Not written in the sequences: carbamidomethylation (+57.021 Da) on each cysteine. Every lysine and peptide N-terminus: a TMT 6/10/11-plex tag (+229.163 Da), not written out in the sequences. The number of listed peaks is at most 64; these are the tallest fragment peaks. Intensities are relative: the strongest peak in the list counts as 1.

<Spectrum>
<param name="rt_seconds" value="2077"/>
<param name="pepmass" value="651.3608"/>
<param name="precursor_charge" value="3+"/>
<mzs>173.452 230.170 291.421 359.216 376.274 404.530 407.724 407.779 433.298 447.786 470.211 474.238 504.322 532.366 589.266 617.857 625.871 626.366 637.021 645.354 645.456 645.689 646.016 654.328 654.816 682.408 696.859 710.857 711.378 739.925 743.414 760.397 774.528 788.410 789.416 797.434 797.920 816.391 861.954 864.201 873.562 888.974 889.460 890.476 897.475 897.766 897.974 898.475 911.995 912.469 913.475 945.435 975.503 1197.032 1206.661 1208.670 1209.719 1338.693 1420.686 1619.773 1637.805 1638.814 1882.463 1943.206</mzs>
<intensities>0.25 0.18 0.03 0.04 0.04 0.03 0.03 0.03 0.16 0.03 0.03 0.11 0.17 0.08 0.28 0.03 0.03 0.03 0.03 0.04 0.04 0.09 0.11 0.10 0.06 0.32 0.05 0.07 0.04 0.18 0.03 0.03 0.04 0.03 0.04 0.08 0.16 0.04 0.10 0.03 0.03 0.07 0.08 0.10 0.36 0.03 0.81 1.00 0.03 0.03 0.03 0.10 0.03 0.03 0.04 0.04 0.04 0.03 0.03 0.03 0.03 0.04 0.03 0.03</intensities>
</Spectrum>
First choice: not identified
Observed mass: 1951.061 Da

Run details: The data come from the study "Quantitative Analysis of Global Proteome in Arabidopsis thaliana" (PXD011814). The origin of the sample is Arabidopsis thaliana. Quantitative proteomics of Arabidopsis thaliana seedlings comparing the gr1 mutant with wild type. Samples were TMT 6-plex labelled, pooled and fractionated by high pH reverse-phase HPLC, so each run is one fraction of the mixed sample. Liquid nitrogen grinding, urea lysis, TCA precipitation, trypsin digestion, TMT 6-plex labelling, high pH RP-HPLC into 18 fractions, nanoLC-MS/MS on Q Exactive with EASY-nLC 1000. The sample: material: seedling. Proteins were subjected to digestion with trypsin. Fragmentation was carried out by HCD, with Q Exactive as the instrument.